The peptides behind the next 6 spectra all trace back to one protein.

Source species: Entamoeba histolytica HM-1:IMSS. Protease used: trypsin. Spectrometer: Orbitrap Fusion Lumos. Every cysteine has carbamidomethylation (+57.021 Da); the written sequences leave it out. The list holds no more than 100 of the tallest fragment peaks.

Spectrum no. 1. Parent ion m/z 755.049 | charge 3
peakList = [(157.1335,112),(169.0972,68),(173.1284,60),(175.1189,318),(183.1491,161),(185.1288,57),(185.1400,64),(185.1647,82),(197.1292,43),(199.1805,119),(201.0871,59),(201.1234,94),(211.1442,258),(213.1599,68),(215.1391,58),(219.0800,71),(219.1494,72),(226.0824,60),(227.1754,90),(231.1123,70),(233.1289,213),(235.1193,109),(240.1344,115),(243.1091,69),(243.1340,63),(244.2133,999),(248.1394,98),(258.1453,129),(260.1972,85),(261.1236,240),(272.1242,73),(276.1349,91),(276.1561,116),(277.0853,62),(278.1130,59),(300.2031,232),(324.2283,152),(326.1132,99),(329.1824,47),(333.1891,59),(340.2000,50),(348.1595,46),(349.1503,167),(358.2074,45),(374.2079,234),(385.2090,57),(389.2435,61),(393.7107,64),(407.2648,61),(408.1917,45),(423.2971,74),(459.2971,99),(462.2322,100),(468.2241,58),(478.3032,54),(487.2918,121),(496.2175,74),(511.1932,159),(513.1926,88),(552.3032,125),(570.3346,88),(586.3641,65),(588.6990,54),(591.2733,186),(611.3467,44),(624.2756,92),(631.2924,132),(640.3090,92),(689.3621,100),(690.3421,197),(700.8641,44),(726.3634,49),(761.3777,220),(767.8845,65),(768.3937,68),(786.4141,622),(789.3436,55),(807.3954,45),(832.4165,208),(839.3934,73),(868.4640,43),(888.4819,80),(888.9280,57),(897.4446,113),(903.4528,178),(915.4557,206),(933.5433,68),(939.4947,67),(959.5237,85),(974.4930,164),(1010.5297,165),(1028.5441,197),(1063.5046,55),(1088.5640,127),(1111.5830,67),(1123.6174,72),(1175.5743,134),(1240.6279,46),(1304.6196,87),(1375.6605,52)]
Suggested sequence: YPLIVTSNAEM[+15.9949]IEPHYIEK - almost certain, 99%
Peak assignments:
a2: 233.1289
y2-H2O: 258.1453
b2: 261.1236
y2: 276.1561
internal PLI: 324.2283
b3: 374.2079
y3: 389.2435
y6++: 393.7107
internal PLIV: 423.2971
a4: 459.2971
b4: 487.2918
y4: 552.3032
b5: 586.3641
internal PHYIE: 640.3090
y5: 689.3621
y6: 786.4141
y14-CH4SO++: 807.3954
y14++: 839.3934
b8: 888.4819
y15++: 888.9280
y7-H2O: 897.4446
y7: 915.4557
b9: 959.5237
y8-H2O: 1010.5297
y8: 1028.5441
b10: 1088.5640
y9-CH4SO: 1111.5830
y9: 1175.5743
y10-CH4SO: 1240.6279
y10: 1304.6196
y11: 1375.6605

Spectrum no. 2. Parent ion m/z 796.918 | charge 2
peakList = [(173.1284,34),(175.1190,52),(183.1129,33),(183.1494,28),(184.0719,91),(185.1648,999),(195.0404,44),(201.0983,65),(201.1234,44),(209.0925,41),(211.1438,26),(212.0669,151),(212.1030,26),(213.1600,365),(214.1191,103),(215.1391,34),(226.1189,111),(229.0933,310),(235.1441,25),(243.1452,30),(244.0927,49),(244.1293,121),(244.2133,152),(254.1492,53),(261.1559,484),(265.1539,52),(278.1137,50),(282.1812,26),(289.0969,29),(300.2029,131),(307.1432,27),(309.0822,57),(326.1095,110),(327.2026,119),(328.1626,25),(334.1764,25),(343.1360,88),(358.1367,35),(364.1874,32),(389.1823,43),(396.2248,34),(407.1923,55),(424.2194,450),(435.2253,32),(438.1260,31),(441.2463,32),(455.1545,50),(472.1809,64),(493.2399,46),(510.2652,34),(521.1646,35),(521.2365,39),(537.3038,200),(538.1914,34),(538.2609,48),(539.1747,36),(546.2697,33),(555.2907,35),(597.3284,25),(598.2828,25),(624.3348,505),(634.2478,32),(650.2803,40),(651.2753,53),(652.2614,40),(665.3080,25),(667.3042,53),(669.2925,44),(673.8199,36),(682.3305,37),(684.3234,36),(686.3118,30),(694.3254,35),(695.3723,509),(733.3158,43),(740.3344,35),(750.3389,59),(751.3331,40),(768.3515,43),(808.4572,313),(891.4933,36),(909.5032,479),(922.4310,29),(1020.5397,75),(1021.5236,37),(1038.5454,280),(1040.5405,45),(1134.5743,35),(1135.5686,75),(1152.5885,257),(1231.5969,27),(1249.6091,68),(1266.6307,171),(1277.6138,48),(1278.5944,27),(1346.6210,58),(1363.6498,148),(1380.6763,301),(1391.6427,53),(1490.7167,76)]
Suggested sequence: LVNNNETLASLYNK - almost certain, 99%
Peak assignments:
internal SL-CO: 173.1284
internal SL-H2O: 183.1129
a2: 185.1648
internal NN-CO: 201.0983
internal SL: 201.1234
b2: 213.1600
internal VN: 214.1191
internal TL: 215.1391
internal NN: 229.0933
y2-H2O: 243.1452
internal NE: 244.0927
y2-NH3: 244.1293
y2: 261.1559
internal YN: 278.1137
b3: 327.2026
internal VNN: 328.1626
internal NNN: 343.1360
internal NNE: 358.1367
internal SLY: 364.1874
y3-NH3: 407.1923
y3: 424.2194
internal ASLY: 435.2253
b4: 441.2463
internal NNNE: 472.1809
y4: 537.3038
b5-NH3: 538.2609
b5: 555.2907
y5: 624.3348
b6-NH3: 667.3042
y12-NH3++: 682.3305
y6: 695.3723
b7-NH3: 768.3515
y7: 808.4572
y8-H2O: 891.4933
y8: 909.5032
y9-H2O: 1020.5397
y9-NH3: 1021.5236
y9: 1038.5454
y10-H2O: 1134.5743
y10-NH3: 1135.5686
y10: 1152.5885
y11-NH3: 1249.6091
y11: 1266.6307
y12-NH3: 1363.6498
y12: 1380.6763

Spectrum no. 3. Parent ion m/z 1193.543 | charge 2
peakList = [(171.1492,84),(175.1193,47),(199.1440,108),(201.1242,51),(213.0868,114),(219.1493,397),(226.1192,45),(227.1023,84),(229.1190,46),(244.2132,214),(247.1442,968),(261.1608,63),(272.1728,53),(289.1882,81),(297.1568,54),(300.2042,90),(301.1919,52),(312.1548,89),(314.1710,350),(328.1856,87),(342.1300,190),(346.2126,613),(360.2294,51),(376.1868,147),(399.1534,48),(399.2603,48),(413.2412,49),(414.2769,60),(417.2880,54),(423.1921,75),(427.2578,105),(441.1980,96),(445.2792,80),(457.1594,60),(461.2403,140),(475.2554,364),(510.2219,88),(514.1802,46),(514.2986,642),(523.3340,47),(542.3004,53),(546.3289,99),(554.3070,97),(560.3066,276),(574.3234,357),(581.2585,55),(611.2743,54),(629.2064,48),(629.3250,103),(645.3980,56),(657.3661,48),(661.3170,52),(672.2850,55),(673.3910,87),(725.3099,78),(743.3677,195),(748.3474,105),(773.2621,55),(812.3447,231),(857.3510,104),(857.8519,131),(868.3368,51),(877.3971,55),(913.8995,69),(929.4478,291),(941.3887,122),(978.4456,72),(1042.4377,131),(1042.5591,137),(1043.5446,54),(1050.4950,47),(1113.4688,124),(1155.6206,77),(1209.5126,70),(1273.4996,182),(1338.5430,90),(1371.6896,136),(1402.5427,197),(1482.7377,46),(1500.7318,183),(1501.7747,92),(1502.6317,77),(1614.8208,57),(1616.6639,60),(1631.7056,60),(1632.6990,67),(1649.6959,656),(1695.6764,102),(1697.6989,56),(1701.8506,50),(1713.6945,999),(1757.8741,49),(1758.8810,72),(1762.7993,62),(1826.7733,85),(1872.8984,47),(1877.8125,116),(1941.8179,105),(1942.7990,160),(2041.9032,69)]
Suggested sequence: FVVVDLPDVECATESNTSM[+15.9949]EK - almost certain, 99%
Peak assignments:
a2: 219.1493
b2: 247.1442
internal PDV: 312.1548
internal VVD: 314.1710
internal VDL: 328.1856
b3: 346.2126
internal VVVD: 413.2412
a4: 417.2880
y3: 423.1921
internal VVDL: 427.2578
internal DLPD: 441.1980
b4: 445.2792
y4: 510.2219
b5-H2O: 542.3004
b5: 560.3066
y5: 611.2743
a6: 645.3980
y6-CH4SO: 661.3170
b6: 673.3910
y6: 725.3099
y7-CH4SO: 748.3474
y7: 812.3447
y15++: 857.3510
y15++ 13C: 857.8519
y16++: 913.8995
y8: 941.3887
y9: 1042.4377
y10: 1113.4688
y11-CH4SO: 1209.5126
y11: 1273.4996
y12-CH4SO: 1338.5430
y12: 1402.5427
y14: 1616.6639
y15-CH4SO: 1649.6959
y15-H2O: 1695.6764
y15: 1713.6945
y16: 1826.7733
y17-CH4SO: 1877.8125
y17: 1941.8179

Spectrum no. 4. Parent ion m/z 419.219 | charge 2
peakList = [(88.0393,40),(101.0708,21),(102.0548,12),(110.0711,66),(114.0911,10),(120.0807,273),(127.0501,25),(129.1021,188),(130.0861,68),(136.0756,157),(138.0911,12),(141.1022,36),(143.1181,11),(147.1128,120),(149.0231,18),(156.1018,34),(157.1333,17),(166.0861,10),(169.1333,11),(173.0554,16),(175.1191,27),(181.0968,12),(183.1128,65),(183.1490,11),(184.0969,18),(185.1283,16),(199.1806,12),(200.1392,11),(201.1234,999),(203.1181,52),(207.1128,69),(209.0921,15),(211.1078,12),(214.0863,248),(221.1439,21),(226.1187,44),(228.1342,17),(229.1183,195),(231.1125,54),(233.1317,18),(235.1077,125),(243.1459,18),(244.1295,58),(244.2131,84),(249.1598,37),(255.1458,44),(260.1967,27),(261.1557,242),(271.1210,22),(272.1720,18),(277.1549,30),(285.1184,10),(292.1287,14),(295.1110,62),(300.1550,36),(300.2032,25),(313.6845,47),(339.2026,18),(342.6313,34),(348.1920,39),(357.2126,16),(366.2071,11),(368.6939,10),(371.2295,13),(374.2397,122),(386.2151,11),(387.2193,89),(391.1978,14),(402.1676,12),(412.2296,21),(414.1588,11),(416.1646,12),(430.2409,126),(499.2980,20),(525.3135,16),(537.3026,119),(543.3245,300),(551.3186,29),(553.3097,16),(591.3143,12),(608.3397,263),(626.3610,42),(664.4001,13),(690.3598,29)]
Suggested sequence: FM[+15.9949]LGTPR - almost certain, 99%
Peak assignments:
imm. F: 120.0807
y1: 175.1191
y4-NH3++: 207.1128
b2-CH4SO: 231.1125
y2-NH3: 255.1458
y2: 272.1720
b2: 295.1110
parent-CH4SO++: 387.2193
y4-H2O: 412.2296
y4: 430.2409
y5-H2O: 525.3135
y5: 543.3245
y6-CH4SO: 626.3610
y6: 690.3598

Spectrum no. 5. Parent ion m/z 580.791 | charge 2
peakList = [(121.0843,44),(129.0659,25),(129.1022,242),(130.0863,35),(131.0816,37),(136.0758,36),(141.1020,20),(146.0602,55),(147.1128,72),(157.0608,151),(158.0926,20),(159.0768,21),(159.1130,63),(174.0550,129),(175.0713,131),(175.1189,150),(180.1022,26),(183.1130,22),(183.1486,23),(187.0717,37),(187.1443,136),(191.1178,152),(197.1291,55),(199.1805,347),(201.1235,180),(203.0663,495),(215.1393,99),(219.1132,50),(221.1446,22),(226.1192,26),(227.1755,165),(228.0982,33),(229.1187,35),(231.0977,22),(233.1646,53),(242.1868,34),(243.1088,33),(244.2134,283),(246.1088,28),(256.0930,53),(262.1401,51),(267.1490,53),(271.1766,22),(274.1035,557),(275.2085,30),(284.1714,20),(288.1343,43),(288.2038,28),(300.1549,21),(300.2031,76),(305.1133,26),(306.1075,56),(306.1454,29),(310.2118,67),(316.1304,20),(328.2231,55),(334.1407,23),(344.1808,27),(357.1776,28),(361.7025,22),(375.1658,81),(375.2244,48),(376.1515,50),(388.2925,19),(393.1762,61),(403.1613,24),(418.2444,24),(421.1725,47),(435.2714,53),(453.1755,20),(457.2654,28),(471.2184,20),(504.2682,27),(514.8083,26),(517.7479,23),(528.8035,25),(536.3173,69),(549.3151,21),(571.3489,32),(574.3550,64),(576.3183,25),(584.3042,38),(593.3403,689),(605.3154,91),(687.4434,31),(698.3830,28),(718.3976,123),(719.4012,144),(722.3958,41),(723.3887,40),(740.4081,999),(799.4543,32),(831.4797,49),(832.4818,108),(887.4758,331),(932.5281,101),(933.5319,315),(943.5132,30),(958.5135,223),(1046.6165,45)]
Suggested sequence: SDAFFGTFLR - almost certain, 99%
Peak assignments:
internal GT-CO: 131.0816
y1-NH3: 158.0926
internal GT: 159.0768
a2: 175.0713
y1: 175.1189
internal DA: 187.0717
internal AF-CO: 191.1178
b2: 203.0663
internal AF: 219.1132
a3: 246.1088
b3-H2O: 256.0930
y2-NH3: 271.1766
b3: 274.1035
internal FGT-H2O: 288.1343
y2: 288.2038
internal FGT: 306.1454
internal DAF: 334.1407
y6-H2O++: 361.7025
a4: 393.1762
b4-H2O: 403.1613
y3-NH3: 418.2444
b4: 421.1725
y3: 435.2714
y4: 536.3173
y5-NH3: 576.3183
y5: 593.3403
y6-H2O: 722.3958
y6-NH3: 723.3887
y6: 740.4081
y7: 887.4758
y8: 958.5135
Likely co-fragmented peptide: LLTLLTELDK (2+, m/z 579.85): y1 147.1128, b2 227.1755, y2 262.1401, b3 328.2231, y3 375.2244, y4 504.2682, y5 605.3154, y6 718.3976, y7 831.4797, y8 932.5281

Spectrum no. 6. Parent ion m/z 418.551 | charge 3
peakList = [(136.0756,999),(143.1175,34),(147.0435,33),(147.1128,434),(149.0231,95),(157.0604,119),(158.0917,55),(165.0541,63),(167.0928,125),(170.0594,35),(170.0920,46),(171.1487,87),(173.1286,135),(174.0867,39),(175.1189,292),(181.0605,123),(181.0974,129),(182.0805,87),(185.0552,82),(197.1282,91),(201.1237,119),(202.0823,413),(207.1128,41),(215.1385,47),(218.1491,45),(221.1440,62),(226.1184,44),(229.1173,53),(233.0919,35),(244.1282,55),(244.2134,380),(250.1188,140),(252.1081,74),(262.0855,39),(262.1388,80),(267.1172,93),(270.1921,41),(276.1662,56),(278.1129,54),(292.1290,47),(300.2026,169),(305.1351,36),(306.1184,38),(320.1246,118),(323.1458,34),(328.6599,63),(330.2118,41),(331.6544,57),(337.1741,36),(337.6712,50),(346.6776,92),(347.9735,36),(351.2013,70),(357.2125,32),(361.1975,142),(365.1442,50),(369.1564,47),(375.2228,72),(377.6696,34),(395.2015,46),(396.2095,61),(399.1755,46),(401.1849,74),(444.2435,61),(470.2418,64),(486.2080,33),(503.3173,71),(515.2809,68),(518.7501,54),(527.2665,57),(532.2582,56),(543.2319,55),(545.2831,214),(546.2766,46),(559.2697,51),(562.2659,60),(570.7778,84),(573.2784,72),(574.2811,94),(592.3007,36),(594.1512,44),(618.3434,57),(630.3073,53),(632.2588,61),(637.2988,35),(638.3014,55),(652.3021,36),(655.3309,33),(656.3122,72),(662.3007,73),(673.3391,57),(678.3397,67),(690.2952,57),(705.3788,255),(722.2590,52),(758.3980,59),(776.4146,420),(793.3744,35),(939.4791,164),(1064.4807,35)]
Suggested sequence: ISNYASDKIDK - almost certain, 99%
Peak assignments:
imm. Y: 136.0756
y1: 147.1128
a2: 173.1286
b2: 201.1237
y2-H2O: 244.1282
y2: 262.1388
y3-H2O: 357.2125
internal SNY: 365.1442
y3: 375.2228
internal SDKI: 444.2435
y8++: 470.2418
y4: 503.3173
y9-NH3++: 518.7501
y9++: 527.2665
y10-NH3++: 562.2659
y10++: 570.7778
y5: 618.3434
y6: 705.3788
y7-H2O: 758.3980
y7: 776.4146
y8: 939.4791

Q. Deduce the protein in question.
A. Long-chain-fatty-acid--CoA ligase, putative (EHI_185240, C4M3Z2).

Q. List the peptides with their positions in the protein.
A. LVNNNETLASLYNK (145-158), FMLGTPR (403-409), ISNYASDKIDK (414-424), YPLIVTSNAEMIEPHYIEK (594-612), SDAFFGTFLR (660-669), FVVVDLPDVECATESNTSMEK (688-708).

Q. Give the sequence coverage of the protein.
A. Residue count: 82 covered of 774 total (11%).